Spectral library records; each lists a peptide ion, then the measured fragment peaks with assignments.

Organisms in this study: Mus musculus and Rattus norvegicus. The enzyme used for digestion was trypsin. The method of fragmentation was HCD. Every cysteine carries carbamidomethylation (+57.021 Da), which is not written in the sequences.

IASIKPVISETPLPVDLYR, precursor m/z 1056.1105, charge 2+
#1 110.071 | 22.0
#2 126.055 | 48.2
#3 129.102 | 81.3
#4 138.055 | 40.4
#5 157.133 | 16.3 a2
#6 168.065 | 17.0
#7 173.128 | 13.1
#8 175.118 | 28.9 y1
#9 185.128 | 26.7 b2
#10 186.075 | 11.5
#11 204.086 | 34.2
#12 240.099 | 30.9
#13 242.186 | 14.5
#14 254.149 | 39.1 b3-H2O
#15 258.107 | 12.3
#16 272.159 | 45.6 b3
#17 283.140 | 10.9
#18 288.202 | 100.0
#19 302.396 | 26.7
#20 339.239 | 19.3 int. IKP
#21 357.250 | 23.9 a4
#22 367.232 | 32.2 b4-H2O
#23 380.192 | 17.4
#24 385.241 | 11.6 b4
#25 451.266 | 11.2 y3
#26 587.275 | 9.1
#27 784.365 | 9.9
#28 863.987 | 17.5 y15 2+
#29 890.384 | 15.2
#30 900.467 | 9.9
#31 927.404 | 9.6
#32 932.744 | 9.1
#33 958.453 | 9.1
#34 958.783 | 15.6
#35 959.102 | 15.6
#36 964.439 | 28.5
#37 964.773 | 87.3
#38 965.106 | 79.5
#39 965.441 | 34.3
#40 971.102 | 22.6
#41 971.432 | 27.1
#42 972.548 | 15.8 y8
#43 1073.607 | 8.9
#44 1112.525 | 14.7
#45 1113.514 | 15.2
#46 1162.552 | 8.8
#47 1163.517 | 14.4
#48 1229.073 | 14.3
#49 1257.069 | 12.0
#50 1266.559 | 10.9
#51 1289.670 | 24.7 y11
#52 1298.578 | 19.9
#53 1299.599 | 22.2
#54 1300.580 | 13.8
#55 1303.589 | 8.9
#56 1359.614 | 9.4
#57 1397.622 | 13.5
#58 1398.151 | 33.0
#59 1398.635 | 19.4
#60 1402.743 | 12.8 y12
#61 1408.114 | 12.2
#62 1598.874 | 71.0 y14
#63 1599.316 | 9.8
#64 1599.396 | 9.4
How sure: 0.99